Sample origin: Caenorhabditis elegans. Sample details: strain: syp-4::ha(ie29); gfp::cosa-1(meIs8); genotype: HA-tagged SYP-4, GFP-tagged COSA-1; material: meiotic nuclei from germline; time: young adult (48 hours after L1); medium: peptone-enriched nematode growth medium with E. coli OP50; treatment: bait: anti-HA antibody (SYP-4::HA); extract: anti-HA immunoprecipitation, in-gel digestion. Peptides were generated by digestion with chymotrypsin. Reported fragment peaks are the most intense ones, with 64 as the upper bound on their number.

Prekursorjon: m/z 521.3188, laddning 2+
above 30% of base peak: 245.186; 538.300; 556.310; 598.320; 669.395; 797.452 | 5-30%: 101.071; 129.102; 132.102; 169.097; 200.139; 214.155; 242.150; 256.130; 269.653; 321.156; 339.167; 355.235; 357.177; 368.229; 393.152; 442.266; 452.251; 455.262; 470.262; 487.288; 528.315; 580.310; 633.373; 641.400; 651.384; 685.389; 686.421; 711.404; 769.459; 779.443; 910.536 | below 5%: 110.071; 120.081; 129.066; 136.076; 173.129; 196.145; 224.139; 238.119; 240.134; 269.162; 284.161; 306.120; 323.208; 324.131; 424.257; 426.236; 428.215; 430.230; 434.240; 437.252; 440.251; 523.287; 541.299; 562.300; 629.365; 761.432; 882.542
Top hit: KAPASTIQIL [0.99]
Modified residues: none
Chemical formula: C47H84N12O14
Precursor error: +0.0 ppm
Explained intensity: 76%
Source protein: Nop domain-containing protein (nol-58, O45012)
Location: 308-317
Protein's organism: Caenorhabditis elegans
Peptide ends: one end was not made by the enzyme
Explained peaks: y1 132.102 | y2 245.186 | b2 200.139 | b4 368.229 | b5 455.262 | b6 556.310 | b7 669.395 | b8 797.452 | b9 910.536 | y3-H2O 355.235 | b5-H2O 437.252 | b6-H2O 538.300 | b6-H2O++ 269.653 | b7-H2O 651.384 | b8-H2O 779.443 | a6 528.315 | a7 641.400 | a8 769.459 | a9 882.542 | AP internal 169.097 | IQ-CO internal 214.155 | PAS-H2O internal 238.119 | APA internal 240.134 | IQ internal 242.150 | PAS internal 256.130 | PAST internal 357.177 | STIQ internal 430.230 | PASTI internal 470.262 | PASTIQ internal 598.320 | imm Q 101.071